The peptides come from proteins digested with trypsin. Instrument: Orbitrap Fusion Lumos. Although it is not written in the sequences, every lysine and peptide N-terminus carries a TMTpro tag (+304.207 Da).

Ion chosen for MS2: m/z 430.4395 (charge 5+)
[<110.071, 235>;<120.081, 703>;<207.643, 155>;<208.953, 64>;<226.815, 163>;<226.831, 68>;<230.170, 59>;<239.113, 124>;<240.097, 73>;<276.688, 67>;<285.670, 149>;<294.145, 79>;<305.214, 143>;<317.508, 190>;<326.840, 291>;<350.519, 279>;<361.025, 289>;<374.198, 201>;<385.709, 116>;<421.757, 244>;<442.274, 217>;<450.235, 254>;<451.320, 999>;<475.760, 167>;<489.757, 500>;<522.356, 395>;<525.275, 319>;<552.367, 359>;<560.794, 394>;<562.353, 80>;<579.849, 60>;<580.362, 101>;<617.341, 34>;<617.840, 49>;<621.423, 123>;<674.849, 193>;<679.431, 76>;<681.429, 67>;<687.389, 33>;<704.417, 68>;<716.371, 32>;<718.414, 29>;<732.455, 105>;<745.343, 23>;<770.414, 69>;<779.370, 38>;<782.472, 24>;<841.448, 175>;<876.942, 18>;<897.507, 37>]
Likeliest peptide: HQAEAHAAIDTFTK
Certainty: very high
Modifications: only the fixed ones
Formula: C83[13C]14H152N22[15N]4O28
Calculated mass: 2147.1620 Da
Precursor mass error: -0.4 ppm
Bonds covered: 11 of 13
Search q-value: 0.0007
Neutral mass: 2147.161 Da
Stretches of unproven order: A3-E4, T11-F12
Annotated peaks: 110.071 immonium H, 120.081 immonium F, 276.688 y2²⁺, 285.670 b2²⁺, 305.214 tag ion, 326.840 b6³⁺, 350.519 b7³⁺, 374.198 b8³⁺, 385.709 b4²⁺, 442.274 b1, 450.235 b10³⁺, 451.320 y1, 489.757 b6²⁺, 525.275 b7²⁺, 552.367 y2, 560.794 b8²⁺, 617.341 b9²⁺, 617.840 b9²⁺+i, 674.849 b10²⁺, 681.429 y3-H2O, 716.371 b11-H2O²⁺, 770.414 b4, 782.472 y4-H2O, 841.448 b5, 897.507 y5-H2O